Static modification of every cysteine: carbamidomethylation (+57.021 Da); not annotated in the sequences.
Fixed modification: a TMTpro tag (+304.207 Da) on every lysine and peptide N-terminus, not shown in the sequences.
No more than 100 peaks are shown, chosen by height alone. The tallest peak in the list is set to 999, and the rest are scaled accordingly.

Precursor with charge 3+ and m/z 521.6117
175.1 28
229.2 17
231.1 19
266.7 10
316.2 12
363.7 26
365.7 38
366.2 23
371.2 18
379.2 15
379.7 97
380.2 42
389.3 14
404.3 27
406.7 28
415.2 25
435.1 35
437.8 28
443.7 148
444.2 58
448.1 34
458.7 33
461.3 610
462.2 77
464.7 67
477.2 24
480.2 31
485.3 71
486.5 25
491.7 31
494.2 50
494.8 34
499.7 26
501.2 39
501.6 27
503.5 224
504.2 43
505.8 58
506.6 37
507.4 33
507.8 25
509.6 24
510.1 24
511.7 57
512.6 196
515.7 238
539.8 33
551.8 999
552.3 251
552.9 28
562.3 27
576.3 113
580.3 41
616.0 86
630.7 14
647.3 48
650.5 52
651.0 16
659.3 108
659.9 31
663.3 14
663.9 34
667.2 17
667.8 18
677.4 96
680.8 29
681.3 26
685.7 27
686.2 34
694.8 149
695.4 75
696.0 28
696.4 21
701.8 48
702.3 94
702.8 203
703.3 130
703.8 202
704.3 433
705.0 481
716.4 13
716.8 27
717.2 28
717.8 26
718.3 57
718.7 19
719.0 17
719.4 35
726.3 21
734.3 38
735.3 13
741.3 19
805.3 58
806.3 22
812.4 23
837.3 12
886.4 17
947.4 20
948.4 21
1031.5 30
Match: RAPEASADGASAR (99%)
Modifications: only the fixed ones; Calculated monoisotopic mass: 1561.8133 Da; Cleavages seen: 10 of 12; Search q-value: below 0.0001; Source protein: Putative drug exporters of the RND superfamily (KY5_3366c, A0A291QAA9); Residues: 62-74; Neutral mass: 1561.813 Da; Order not fixed by the main ion series: R1-A2, P3-E4
Marked peaks:
175.1,y1
379.7,b4(2+)
404.3,y4
461.3,y5
462.2,y5+i
515.7,precursor-18(3+)
551.8,y12(2+) or b8(2+)
576.3,y6
616.0,b10(2+)
647.3,y7
659.3,b11(2+)
694.8,b12(2+)
734.3,y8
735.3,y8+i
805.3,y9
806.3,y9+i
1031.5,y11

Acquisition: In terms of species, the sample is from Streptomyces formicae. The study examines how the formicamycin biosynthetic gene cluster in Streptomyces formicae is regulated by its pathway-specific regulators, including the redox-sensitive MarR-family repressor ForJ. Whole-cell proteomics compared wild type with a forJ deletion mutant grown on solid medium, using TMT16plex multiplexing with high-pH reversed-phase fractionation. Enzyme: trypsin. Measured on Orbitrap Eclipse (CID). Fragment tolerance: 0.5 m/z.